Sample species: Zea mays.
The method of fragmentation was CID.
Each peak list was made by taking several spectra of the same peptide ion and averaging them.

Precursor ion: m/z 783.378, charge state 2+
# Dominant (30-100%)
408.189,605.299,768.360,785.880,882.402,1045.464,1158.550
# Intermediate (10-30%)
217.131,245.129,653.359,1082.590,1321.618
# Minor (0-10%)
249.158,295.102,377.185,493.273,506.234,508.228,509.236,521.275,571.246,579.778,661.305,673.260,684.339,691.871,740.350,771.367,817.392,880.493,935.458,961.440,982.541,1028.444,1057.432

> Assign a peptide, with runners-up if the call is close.
LMYIYNYVEMAR (prob. 0.99)

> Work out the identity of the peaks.
y4 506.234; y5 605.299; y6 768.360; y7 882.402; y8 1045.464; y9 1158.550; y9²⁺ 579.778; y10 1321.618; y10²⁺ 661.305; b2 245.129; b3 408.189; b4 521.275; b5 684.339; b7 961.440; y8-NH3 1028.444; a2 217.131; a4 493.273; internal MYIY 571.246

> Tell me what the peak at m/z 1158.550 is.
The ion at m/z 1158.550 is y9, corresponding to the last 9 residues (IYNYVEMAR), charge 1+.

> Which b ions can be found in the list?
b2, b3, b4, b5 and b7.

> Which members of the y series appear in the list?
y4, y5, y6, y7, y8, y9 and y10.